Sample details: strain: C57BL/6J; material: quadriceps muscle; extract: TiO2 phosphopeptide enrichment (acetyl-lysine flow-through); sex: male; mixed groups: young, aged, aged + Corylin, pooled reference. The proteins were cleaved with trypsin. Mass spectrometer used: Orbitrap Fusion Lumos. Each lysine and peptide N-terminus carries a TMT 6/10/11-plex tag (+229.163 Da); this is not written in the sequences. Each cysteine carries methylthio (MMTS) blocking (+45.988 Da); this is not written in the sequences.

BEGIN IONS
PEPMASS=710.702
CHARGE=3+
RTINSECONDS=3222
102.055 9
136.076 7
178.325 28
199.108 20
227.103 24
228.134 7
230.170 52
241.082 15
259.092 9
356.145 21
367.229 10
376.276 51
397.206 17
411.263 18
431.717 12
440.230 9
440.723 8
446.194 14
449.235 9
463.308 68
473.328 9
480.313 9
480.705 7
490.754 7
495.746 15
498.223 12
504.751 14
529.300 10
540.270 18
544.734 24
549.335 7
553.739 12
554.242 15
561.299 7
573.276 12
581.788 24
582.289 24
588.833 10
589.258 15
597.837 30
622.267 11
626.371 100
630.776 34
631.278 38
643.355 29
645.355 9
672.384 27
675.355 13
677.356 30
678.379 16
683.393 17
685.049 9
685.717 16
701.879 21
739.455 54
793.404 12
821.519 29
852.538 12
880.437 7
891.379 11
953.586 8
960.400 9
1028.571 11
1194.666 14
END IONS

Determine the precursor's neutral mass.
The neutral mass is 2129.084 Da, from (m/z − 1.00728) × 3.

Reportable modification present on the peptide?
Reportable modification: yes; phosphorylation on S3.

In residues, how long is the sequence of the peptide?
The peptide is 14 residues long.

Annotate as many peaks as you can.
y1 at 376.276, y2 at 463.308, y3 at 626.371, y4 at 739.455, y5 at 852.538, y6 at 953.586, b1 at 367.229, b2 at 480.313, b5 at 891.379, b5++ at 446.194, b7++ at 553.739, b8++ at 589.258, b3-H3PO4 at 549.335, b4-H3PO4 at 678.379, b5-H3PO4 at 793.404, b5-H3PO4++ at 397.206, b6-H3PO4 at 880.437, b6-H2O at 960.400, b6-H3PO4++ at 440.723, b6-H2O++ at 480.705, b7-H3PO4++ at 504.751, b7-H2O++ at 544.734, b8-H3PO4++ at 540.270, b9-H2O++ at 630.776, E immonium at 102.055, Y immonium at 136.076, tag ion at 230.170, b7++ isotope at 554.242, b9-H2O++ isotope at 631.278

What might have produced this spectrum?
HLS(+79.97)EDSQATLLYSK
Reliability: confident, 99%

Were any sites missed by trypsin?
Missed cleavages: none.

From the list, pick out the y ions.
y1, y2, y3, y4, y5 and y6.